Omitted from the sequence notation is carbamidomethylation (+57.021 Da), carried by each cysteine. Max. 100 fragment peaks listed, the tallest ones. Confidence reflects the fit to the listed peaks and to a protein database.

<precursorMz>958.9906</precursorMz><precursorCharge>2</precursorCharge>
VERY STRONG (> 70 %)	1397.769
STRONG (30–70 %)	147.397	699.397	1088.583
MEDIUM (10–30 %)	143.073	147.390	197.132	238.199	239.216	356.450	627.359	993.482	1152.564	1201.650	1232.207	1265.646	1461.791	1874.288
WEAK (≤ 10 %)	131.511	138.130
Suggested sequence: EPTQPVISTNSTILNM[Oxidation]R 0.60; alternatively something unlisted 0.40
Neutral mass: 1915.967 Da
Labelled peaks:
1397.769,y13-CH4SO
1201.650,y11-CH4SO
1461.791,y13
1265.646,y11
1152.564,y10

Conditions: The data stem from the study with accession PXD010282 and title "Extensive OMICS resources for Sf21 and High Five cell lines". Species listed for the study: Spodoptera frugiperda and Trichoplusia ni. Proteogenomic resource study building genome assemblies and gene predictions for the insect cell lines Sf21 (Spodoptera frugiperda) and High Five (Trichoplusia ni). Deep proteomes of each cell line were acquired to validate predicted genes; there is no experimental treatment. Recorded for this sample: strain: High Five; material: cells; extract: tryptic peptides, high pH reversed-phase prefractionated; method: MaxQuant Andromeda peak list, HCD FTMS. Peptides were generated by digestion with trypsin. Note that fragments of known charge are reported as if singly charged.